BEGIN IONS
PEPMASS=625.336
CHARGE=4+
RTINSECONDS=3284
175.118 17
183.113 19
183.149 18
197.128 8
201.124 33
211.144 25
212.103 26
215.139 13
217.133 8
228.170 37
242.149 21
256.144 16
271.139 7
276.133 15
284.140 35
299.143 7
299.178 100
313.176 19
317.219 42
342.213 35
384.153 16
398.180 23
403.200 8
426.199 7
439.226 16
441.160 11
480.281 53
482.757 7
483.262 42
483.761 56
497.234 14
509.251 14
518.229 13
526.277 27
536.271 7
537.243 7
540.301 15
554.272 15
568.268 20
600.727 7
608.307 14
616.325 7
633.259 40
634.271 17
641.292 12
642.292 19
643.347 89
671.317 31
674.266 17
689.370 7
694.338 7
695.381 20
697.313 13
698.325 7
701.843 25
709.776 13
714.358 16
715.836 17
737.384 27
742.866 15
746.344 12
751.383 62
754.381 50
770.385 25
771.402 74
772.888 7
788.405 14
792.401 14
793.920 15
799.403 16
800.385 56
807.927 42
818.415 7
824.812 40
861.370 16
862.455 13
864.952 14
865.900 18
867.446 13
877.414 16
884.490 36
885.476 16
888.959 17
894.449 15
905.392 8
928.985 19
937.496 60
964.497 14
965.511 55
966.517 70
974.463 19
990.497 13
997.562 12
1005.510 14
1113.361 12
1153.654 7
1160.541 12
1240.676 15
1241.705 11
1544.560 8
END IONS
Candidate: VKNPWPNVDAHSGVLLQYYGLK, probability 99%
Modified residues: none
Formula: C117H176N30O31
Calculated monoisotopic mass: 2497.3118 Da
From protein: Citrate synthase (PSYICH_LOCUS8557, A0A9P0CYN4)
Residues: 397-418
Taxon: Psylliodes chrysocephalus
Measured neutral mass: 2497.315 Da
Order not fixed by the main ion series: V1-K2, P4-W5, N7-A10, G20-K22
Annotated peaks:
317.219  y3
480.281  y4
643.347  y5
771.402  y6
884.490  y7
997.562  y8
1153.654  y10
1240.676  y11
689.370  y12^2+
888.959  y16^2+
937.496  y17^2+
228.170  b2
342.213  b3
313.176  b5^2+
701.843  b13^2+
751.383  b14^2+
807.927  b15^2+
754.381  y6-17
867.446  y7-17
540.301  y9-17^2+
928.985  y17-17^2+
211.144  b2-17
608.307  b5-17
818.415  b7-18
742.866  b14-17^2+
799.403  b15-17^2+
384.153  internal-YYG
398.180  internal-NPW
426.199  internal-PNVD
497.234  internal-YYGL
526.277  internal-KNPW

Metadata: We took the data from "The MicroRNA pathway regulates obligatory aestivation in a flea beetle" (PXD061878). Material from Psylliodes chrysocephalus was analysed. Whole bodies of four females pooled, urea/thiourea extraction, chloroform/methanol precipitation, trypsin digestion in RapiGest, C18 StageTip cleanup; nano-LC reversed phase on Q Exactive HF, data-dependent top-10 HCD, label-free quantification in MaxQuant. The sample was digested using trypsin. The method of fragmentation was HCD.